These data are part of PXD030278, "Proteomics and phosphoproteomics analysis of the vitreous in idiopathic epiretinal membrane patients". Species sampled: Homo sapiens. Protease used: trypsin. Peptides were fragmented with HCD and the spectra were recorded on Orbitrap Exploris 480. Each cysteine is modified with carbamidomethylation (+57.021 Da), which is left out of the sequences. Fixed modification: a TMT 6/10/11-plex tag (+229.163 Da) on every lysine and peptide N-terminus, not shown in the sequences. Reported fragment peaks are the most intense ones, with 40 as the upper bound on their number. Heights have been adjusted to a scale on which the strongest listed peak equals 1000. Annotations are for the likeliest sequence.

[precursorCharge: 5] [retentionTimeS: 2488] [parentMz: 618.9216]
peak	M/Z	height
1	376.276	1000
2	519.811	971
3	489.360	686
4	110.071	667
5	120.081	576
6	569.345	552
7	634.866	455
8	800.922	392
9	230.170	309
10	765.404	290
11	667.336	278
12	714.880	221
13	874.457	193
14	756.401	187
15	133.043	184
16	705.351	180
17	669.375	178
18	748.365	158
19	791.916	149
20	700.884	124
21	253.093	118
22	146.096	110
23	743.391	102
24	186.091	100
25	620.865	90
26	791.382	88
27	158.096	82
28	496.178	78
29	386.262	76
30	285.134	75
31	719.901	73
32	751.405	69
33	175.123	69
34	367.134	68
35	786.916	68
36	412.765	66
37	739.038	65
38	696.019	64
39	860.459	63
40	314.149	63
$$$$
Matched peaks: 376.276 (y(1)); 489.360 (y(2)); 412.765 (b(5)++); 519.811 (b(7)++); 569.345 (b(8)++); 634.866 (b(9)++); 714.880 (b(10)++); 765.404 (b(11)++); 800.922 (b(12)++); 874.457 (b(13)++); 667.336 (b(15)+++); 705.351 (b(16)+++); 748.365 (b(17)+++); 791.382 (b(18)+++); 756.401 (b(11)-H2O++); 791.916 (b(12)-H2O++); 253.093 (HD internal); 285.134 (FH internal); 367.134 (HDN internal); 496.178 (HDNE internal); 110.071 (imm. H); 120.081 (imm. F); 133.043 (imm. C(cam)); 230.170 (cleaved tag)
Top hit: LVRPEVDVMCTAFHDNEET[-18.0106]FLK (confidence 25%); else LVRPEVDVMCTAFHDNE[-18.0106]ETFLK (confidence 20%); else LVRPEVDVMCTAFHDNEE[-18.0106]TFLK (confidence 20%); else LVRPEVDVMCTAFHD[-18.0106]NEETFLK (confidence 20%)
Too few site-determining ions to place the modification firmly.
From protein: Albumin (ALB, P02768) | Taxon: Homo sapiens | Precursor neutral mass: 3089.572 Da